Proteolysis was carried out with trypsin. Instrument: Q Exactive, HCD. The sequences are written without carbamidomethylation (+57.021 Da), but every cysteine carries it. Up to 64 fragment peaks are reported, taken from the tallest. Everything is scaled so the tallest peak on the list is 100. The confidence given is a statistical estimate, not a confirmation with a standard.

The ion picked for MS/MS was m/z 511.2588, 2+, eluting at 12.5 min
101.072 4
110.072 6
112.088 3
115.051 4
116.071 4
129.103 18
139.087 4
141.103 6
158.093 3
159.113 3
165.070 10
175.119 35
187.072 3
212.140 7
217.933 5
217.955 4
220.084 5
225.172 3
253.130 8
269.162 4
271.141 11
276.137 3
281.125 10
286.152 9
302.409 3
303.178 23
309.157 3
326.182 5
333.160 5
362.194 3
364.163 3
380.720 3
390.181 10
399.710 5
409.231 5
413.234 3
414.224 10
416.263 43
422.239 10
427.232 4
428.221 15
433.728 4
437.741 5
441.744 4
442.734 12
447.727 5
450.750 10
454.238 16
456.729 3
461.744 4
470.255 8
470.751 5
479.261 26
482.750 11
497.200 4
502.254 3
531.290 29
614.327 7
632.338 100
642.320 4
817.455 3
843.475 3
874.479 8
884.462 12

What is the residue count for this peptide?
A total of 7 residues.

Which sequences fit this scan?
M(+15.99)K(+114.04)TDIQR (confidence 99%)

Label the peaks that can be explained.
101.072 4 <Q immonium>
110.072 6 <n/a>
112.088 3 <R-NH3 immonium>
115.051 4 <n/a>
116.071 4 <n/a>
129.103 18 <n/a>
139.087 4 <n/a>
141.103 6 <n/a>
158.093 3 <y1-NH3+>
159.113 3 <n/a>
165.070 10 <n/a>
175.119 35 <y1+>
187.072 3 <n/a>
212.140 7 <n/a>
217.933 5 <n/a>
217.955 4 <n/a>
220.084 5 <n/a>
225.172 3 <n/a>
253.130 8 <n/a>
269.162 4 <n/a>
271.141 11 <n/a>
276.137 3 <n/a>
281.125 10 <n/a>
286.152 9 <y2-NH3+>
302.409 3 <n/a>
303.178 23 <y2+>
309.157 3 <n/a>
326.182 5 <b2-CH4SO+>
333.160 5 <n/a>
362.194 3 <n/a>
364.163 3 <n/a>
380.720 3 <n/a>
390.181 10 <b2+>
399.710 5 <n/a>
409.231 5 <n/a>
413.234 3 <n/a>
414.224 10 <n/a>
416.263 43 <y3+>
422.239 10 <n/a>
427.232 4 <b3-CH4SO+>
428.221 15 <n/a>
433.728 4 <n/a>
437.741 5 <y6++>
441.744 4 <n/a>
442.734 12 <n/a>
447.727 5 <n/a>
450.750 10 <n/a>
454.238 16 <n/a>
456.729 3 <n/a>
461.744 4 <n/a>
470.255 8 <n/a>
470.751 5 <n/a>
479.261 26 <precursor-CH4SO++>
482.750 11 <n/a>
497.200 4 <n/a>
502.254 3 <precursor-H2O++>
531.290 29 <y4+>
614.327 7 <y5-H2O+>
632.338 100 <y5+>
642.320 4 <n/a>
817.455 3 <n/a>
843.475 3 <n/a>
874.479 8 <y6+>
884.462 12 <n/a>

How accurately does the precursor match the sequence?
Calculation gives m/z 511.2584, hence an error of +0.8 ppm.

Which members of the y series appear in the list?
y1, y2, y3, y4, y5 and y6.

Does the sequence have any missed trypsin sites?
None were missed.

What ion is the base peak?
The peak at m/z 632.338 is assigned to y5+, which represents the last 5 residues (TDIQR), charge 1+.